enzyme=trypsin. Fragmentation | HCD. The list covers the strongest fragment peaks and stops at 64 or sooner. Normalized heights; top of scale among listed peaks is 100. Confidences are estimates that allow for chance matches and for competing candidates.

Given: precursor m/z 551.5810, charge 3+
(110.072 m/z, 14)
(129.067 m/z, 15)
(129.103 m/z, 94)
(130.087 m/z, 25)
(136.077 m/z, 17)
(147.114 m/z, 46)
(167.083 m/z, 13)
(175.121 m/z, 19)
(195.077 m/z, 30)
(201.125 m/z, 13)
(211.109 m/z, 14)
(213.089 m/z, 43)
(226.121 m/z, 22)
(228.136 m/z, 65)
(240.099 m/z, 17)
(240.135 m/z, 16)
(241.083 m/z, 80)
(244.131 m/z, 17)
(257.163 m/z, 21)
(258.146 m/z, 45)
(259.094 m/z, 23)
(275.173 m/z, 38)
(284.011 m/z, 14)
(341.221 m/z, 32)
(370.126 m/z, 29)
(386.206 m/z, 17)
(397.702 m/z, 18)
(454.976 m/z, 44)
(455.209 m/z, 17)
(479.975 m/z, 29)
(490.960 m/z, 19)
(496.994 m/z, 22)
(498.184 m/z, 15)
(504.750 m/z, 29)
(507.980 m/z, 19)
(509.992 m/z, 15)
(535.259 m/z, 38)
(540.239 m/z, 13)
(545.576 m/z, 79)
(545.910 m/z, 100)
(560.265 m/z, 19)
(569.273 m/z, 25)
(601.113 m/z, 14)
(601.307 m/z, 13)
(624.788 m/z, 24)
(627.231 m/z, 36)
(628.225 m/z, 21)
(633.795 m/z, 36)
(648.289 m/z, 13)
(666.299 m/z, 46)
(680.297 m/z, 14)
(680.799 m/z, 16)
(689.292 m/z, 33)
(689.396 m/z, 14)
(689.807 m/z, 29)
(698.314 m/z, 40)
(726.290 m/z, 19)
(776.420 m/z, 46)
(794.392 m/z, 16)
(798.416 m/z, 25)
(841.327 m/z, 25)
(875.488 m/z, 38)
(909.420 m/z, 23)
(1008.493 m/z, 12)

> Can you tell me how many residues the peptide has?
The peptide has 13 residues.

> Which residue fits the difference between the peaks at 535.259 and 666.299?
They sit 131.040 apart, and that matches methionine (M) (residue mass 131.040).

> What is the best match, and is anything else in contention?
- QEEEEVDKMMEQK: 99%

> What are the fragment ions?
y1-H2O 129.103; y1-NH3 130.087; y1 147.114; b2-H2O 240.099; b2-NH3 241.083; internal-DK 244.131; y2-H2O 257.163; y2-NH3 258.146; internal-EE 259.094; y2 275.173; b3-NH3 370.126; y3-H2O 386.206; y6^2+ 397.702; b4-H2O 498.184; y8^2+ 504.750; y4 535.259; p-H2O^3+ 545.576; p-NH3^3+ 545.910; y9-H2O^2+ 560.265; y9^2+ 569.273; y10-H2O^2+ 624.788; b5-H2O 627.231; y10^2+ 633.795; y5-H2O 648.289; y5 666.299; y11-NH3^2+ 689.807; y11^2+ 698.314; y6 794.392; b7-H2O 841.327; y7 909.420; y8 1008.493

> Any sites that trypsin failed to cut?
1 missed: after K8.